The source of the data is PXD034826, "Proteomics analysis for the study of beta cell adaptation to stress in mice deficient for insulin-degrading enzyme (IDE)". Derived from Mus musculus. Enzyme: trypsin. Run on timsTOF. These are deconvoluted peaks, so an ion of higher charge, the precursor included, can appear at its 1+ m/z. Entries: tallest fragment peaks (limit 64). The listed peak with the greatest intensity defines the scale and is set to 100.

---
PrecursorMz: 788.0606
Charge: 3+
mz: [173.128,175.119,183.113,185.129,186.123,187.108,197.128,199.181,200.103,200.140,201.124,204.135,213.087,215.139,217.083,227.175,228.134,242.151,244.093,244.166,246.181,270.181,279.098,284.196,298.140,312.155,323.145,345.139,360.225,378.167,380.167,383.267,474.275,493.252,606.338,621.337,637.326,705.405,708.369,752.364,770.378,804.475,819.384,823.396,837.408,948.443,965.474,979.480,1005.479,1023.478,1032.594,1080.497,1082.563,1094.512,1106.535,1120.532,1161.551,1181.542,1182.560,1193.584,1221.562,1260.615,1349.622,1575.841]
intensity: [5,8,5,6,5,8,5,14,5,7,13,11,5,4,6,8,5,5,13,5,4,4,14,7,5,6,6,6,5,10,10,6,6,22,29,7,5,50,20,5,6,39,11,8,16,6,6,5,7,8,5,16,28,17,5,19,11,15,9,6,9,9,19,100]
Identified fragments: y2 = 246.181; int(GII) = 284.196; b3 = 323.145; int(TDQ) = 345.139; y3 = 360.225; int(VYD) = 378.167; b4 = 380.167; int(GIIV) = 383.267; b5 = 493.252; b6 = 606.338; y5 = 621.337; b7 = 705.405; y6 = 708.369; b8 = 804.475; y7 = 837.408; y8-NH3 = 948.443; y8 = 965.474; y9 = 1080.497; b10 = 1082.563; y10 = 1181.542
Suggested sequence: (+57.02)-GAHGIIVVYDVTDQESFNNVK, about even; else GAH(+57.02)GIIVVYDVTDQESFNNVK, less likely